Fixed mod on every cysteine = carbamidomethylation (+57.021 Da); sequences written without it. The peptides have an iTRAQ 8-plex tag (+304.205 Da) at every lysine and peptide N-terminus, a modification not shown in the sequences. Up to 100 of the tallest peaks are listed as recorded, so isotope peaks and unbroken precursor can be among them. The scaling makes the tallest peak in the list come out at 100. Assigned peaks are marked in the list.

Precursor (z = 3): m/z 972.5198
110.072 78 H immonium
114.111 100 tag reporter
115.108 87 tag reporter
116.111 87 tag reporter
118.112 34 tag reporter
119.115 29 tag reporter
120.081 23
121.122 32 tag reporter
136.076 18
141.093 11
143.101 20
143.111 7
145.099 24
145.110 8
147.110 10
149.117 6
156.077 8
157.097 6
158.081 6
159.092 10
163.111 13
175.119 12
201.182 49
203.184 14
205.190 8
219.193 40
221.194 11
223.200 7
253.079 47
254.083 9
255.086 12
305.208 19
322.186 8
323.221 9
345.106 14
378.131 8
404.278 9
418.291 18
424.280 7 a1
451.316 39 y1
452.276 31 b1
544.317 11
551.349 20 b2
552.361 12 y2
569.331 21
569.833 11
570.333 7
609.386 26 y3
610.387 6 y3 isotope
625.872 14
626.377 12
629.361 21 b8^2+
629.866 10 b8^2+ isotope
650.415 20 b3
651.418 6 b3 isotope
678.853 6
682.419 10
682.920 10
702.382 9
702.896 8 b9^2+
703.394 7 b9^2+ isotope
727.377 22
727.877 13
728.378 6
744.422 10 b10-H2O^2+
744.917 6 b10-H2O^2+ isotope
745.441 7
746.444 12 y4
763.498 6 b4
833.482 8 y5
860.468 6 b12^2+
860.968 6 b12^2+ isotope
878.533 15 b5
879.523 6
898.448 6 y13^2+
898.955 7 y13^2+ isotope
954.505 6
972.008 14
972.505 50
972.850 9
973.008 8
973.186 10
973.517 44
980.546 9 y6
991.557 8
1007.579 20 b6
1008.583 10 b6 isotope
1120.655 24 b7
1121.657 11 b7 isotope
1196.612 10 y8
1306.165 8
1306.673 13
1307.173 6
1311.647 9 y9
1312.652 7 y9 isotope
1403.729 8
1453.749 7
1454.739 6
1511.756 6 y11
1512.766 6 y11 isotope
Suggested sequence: FVVLDELHFTVDSEFSHGTK (very high, 99%)
Modified residues: only the fixed ones | Precursor error: +1.7 ppm | Matched intensity: 51% | Cleavages seen: 17 of 19 | Source protein: Beta-1,3-glucan-binding protein (C7M84_006714, A0A3R7PKG4) | Residues: 2907-2926 | Organism: Penaeus vannamei | Observed mass: 2914.538 Da

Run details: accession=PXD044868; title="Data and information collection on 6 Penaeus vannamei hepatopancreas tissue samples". This one is from Penaeus vannamei. Experimental condition: material: hepatopancreas; treatment: white spot syndrome virus infection; time: 12 h post infection. For digestion, trypsin was used. Acquisition instrument: Q Exactive HF.